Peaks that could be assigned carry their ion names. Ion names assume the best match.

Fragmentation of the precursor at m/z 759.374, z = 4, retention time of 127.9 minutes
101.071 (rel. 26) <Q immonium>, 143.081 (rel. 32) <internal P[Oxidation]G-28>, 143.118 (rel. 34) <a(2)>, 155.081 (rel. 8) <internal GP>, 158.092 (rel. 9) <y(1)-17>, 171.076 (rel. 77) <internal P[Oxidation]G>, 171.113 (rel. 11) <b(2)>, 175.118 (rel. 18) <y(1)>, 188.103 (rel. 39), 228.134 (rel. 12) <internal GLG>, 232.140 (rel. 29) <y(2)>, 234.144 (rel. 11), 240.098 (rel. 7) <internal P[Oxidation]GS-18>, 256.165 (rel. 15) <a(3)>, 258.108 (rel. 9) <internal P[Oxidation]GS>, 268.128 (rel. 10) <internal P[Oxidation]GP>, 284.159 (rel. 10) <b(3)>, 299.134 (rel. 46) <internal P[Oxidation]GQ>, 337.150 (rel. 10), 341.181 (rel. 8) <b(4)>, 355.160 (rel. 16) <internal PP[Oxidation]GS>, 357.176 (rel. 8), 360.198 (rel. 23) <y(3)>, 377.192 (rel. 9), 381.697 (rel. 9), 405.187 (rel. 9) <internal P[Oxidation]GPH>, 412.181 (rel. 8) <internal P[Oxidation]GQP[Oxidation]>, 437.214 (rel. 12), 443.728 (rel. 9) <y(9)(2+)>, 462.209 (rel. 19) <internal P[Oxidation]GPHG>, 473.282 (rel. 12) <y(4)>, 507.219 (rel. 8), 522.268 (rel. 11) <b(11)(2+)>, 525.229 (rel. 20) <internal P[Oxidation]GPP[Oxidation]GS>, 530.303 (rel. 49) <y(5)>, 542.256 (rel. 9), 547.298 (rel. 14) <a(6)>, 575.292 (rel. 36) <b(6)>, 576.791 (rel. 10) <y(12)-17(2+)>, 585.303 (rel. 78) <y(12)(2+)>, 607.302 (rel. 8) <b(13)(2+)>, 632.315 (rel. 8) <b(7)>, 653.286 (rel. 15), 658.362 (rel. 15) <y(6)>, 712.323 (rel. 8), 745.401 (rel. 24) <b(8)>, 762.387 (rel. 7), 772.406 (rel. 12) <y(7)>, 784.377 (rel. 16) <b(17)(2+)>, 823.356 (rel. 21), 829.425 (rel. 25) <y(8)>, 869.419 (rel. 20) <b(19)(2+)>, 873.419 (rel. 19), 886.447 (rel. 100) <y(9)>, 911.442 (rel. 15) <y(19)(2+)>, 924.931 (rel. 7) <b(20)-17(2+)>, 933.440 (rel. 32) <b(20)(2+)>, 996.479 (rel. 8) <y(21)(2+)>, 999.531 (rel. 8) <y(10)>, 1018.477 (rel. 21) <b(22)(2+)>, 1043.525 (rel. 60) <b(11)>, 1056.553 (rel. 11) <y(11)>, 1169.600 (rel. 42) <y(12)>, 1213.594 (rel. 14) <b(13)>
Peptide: GLP[Oxidation]GPHGLP[Oxidation]GQP[Oxidation]GPP[Oxidation]GSP[Oxidation]GQP[Oxidation]GLGGNQGLQGR
Confidence: 70%
Close rivals: none
Neutral mass: 3033.467 Da

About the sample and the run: Material from Brugia malayi was analysed. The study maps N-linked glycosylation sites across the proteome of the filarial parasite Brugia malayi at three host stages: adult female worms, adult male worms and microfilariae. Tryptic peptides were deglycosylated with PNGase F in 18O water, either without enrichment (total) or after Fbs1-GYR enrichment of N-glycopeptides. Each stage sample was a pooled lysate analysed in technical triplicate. Recorded for this sample: material: whole worms; time: adult male; treatment: PNGase F deglycosylation in 18O water; extract: total tryptic peptides (no enrichment). The proteins had been digested by trypsin. Instrument for these spectra: Q Exactive.